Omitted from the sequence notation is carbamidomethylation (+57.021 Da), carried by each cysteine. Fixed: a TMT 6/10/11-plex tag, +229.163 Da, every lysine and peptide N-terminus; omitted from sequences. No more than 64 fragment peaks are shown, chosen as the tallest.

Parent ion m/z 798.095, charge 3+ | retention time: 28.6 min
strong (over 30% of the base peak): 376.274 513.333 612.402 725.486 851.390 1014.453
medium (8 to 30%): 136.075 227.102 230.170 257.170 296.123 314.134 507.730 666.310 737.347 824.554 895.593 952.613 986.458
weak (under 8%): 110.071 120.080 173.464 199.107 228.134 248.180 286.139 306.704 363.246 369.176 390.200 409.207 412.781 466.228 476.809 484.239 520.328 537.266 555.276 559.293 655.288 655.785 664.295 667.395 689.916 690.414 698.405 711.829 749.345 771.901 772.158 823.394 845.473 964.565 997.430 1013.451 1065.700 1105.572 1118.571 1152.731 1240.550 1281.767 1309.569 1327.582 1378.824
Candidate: CFEANYPESLGAVLVHK
Confidence: 0.99
Modifications: only the fixed ones; Explained intensity: 87%; Observed mass: 2391.263 Da; Order taken from the database: none
Peak assignments: 376.274 (y1); 513.333 (y2); 257.170 (y2^2); 612.402 (y3); 306.704 (y3^2); 725.486 (y4); 363.246 (y4^2); 824.554 (y5); 412.781 (y5^2); 895.593 (y6); 952.613 (y7); 476.809 (y7^2); 1065.700 (y8); 1152.731 (y9); 1281.767 (y10); 1378.824 (y11); 689.916 (y11^2); 390.200 (b1); 537.266 (b2); 666.310 (b3); 737.347 (b4); 851.390 (b5); 1014.453 (b6); 1240.550 (b8); 1327.582 (b9); 997.430 (b6-NH3); 1309.569 (b9-H2O); 823.394 (a5); 986.458 (a6); 199.107 (int(PE-CO)); 227.102 (int(PE)); 228.134 (int(GAV)); 296.123 (int(PES-H2O)); 314.134 (int(PES)); 484.239 (int(PESLG)); 555.276 (int(PESLGA)); 110.071 (imm. H); 120.080 (imm. F); 136.075 (imm. Y); 230.170 (cleaved tag); 690.414 (y11^2+i)

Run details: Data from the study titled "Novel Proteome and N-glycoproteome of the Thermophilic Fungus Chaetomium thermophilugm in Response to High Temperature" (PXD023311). The sample analysed here came from Thermochaetoides thermophila. Digest: trypsin. Instrument: Q Exactive Plus (fragmentation by HCD).